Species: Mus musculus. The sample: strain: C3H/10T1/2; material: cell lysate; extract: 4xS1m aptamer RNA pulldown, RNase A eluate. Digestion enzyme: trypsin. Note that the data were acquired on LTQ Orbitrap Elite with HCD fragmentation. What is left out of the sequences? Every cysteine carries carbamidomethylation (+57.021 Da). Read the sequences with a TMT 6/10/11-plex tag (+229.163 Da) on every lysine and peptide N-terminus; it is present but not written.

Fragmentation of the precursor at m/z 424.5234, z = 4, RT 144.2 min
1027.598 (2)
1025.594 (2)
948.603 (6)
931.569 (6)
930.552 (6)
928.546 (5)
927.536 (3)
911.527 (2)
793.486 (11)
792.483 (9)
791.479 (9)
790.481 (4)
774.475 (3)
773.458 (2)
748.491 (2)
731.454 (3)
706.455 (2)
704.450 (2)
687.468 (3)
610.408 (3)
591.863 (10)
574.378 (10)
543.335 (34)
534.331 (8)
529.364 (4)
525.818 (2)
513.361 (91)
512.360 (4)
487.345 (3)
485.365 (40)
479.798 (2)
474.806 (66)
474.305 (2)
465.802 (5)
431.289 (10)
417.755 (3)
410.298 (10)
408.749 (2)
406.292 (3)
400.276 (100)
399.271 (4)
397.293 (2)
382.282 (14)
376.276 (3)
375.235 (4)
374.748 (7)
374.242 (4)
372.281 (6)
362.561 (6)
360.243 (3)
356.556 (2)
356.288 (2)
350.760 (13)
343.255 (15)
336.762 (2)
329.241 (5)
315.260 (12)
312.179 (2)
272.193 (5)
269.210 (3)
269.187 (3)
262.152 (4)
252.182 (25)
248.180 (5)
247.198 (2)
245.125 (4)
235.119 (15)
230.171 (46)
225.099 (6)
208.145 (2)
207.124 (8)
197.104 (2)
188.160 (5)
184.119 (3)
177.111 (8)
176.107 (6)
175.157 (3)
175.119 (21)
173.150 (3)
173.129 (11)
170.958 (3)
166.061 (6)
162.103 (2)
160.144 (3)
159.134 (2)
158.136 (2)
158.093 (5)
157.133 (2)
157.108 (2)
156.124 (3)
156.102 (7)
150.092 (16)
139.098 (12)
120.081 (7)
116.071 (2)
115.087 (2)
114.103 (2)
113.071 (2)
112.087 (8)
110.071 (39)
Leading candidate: none found
Neutral mass: 1694.064 Da